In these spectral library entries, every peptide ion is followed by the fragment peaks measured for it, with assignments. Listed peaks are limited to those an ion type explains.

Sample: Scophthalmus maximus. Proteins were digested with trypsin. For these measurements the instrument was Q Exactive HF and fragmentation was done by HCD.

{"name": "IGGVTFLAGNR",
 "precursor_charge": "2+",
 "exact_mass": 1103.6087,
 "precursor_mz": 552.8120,
 "MZ": [120.081,143.118,171.113,175.119,200.140,201.124,214.119,228.134,242.151,249.124,258.146,299.208,327.203,346.183,417.220,530.305,677.373,778.421,877.484,934.506,991.532],
 "height": [26.4,8.3,17.2,10.6,4.1,3.9,4.8,33.3,5.7,6.5,4.1,36.5,5.9,13.7,26.9,33.9,43.8,100.0,9.1,23.4,57.0],
 "label": ["immonium F","a2","b2","y1","a3","internal VT","internal GGV","b3","internal LAG","internal TF","internal GVT","a4","b4","y3","y4","y5","y6","y7","y8","y9","y10"]}
Reliability: firm, 99%

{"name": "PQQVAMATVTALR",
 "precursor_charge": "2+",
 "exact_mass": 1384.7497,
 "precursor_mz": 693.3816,
 "MZ": [175.119,198.124,200.140,201.124,226.119,228.135,257.124,354.177,425.251,436.220,453.245,460.291,524.283,559.359,571.823,635.850,660.404,684.372,684.870,731.442,862.480,933.518,1014.570,1032.589,1142.639,1143.619,1160.646,1288.701],
 "height": [14.5,13.1,4.1,5.6,74.0,3.6,5.8,53.7,6.8,3.8,21.9,6.8,8.4,4.8,6.0,14.9,19.6,5.2,20.4,32.3,51.9,100.0,4.9,53.4,5.1,10.3,84.5,5.1],
 "label": ["y1","a2","internal QV-CO","internal TV","b2","internal QV","internal QQ","b3","a4","b4-NH3","b4","y4","b5","y5","y11-H2O++","y12-H2O++","y6","prec-H2O++","prec-NH3++","y7","y8","y9","y10-H2O","y10","y11-H2O","y11-NH3","y11","y12"]}
Reliability: firm, 99%

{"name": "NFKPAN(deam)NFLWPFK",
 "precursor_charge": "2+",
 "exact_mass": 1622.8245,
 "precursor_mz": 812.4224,
 "MZ": [120.081,129.102,130.086,147.113,159.092,217.134,233.165,234.124,245.128,261.159,262.119,276.171,294.181,373.184,390.212,391.235,398.167,577.314,617.814,658.319,681.864,803.416,803.907,951.509,1047.527,1066.537,1137.571,1234.626,1362.711],
 "height": [21.1,100.0,2.8,8.1,8.3,3.9,6.0,43.0,4.3,4.2,16.7,11.0,4.2,7.7,3.6,36.7,2.9,14.2,5.3,4.5,15.6,2.4,5.4,11.2,4.6,13.3,6.1,92.1,5.4],
 "label": ["immonium F","y1-H2O","y1-NH3","y1","immonium W","internal PF-CO","internal FL-CO","a2","internal PF","internal FL","b2","y2-H2O","y2","b3-NH3","b3","y3","internal PAN(deam)N","y4","y10++","internal PAN(deam)NFL","y11++","prec-H2O++","prec-NH3++","y7","b9","y8","y9","y10","y11"]}
Reliability: firm, 98%

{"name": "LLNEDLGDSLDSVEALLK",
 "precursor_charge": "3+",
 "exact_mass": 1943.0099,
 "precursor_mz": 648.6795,
 "MZ": [129.103,130.087,147.113,173.129,185.130,199.181,201.124,227.176,229.119,244.094,260.198,341.220,359.121,387.189,444.319,568.261,573.362,585.290,698.373,759.464,802.410,842.424,870.426,874.491,939.449,957.459,987.573],
 "height": [23.5,14.8,30.2,16.6,9.4,45.1,22.7,16.9,24.2,17.1,17.6,11.4,20.2,10.9,11.5,10.5,42.1,25.6,23.6,46.7,16.2,8.6,18.4,100.0,17.1,22.2,14.7],
 "label": ["y1-H2O","y1-NH3","y1","internal SL-CO","internal AL","a2","internal SL","b2","internal DL","internal NE","y2","b3","internal NED","internal SVEA","y4","b5-NH3","y5","b5","b6","y7","y15++","a8","b8","y8","b9-H2O","b9","y9"]}
Reliability: firm, 99%

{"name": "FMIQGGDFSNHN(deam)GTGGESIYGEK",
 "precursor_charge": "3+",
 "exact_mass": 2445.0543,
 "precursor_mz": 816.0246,
 "MZ": [120.081,129.102,136.075,147.113,242.149,251.121,279.116,333.174,392.200,496.239,807.401,849.370,906.883,935.400,955.395,963.906,1018.939,1019.431,1027.942,1075.971,1084.483,1097.514,1212.540],
 "height": [26.7,14.0,28.9,14.3,20.3,100.0,91.3,19.6,13.9,22.2,7.7,16.3,10.0,17.5,13.6,81.6,12.6,81.7,16.2,12.7,39.7,29.3,21.1],
 "label": ["immonium F","y1-H2O","immonium Y","y1","internal IQ","a2","b2","y3","b3","y4","y7-H2O","y16++","y17++","y18++","y19-NH3++","y19++","y20-H2O++","y20-NH3++","y20++","y21-NH3++","y21++","y11","y12"]}
Reliability: firm, 98%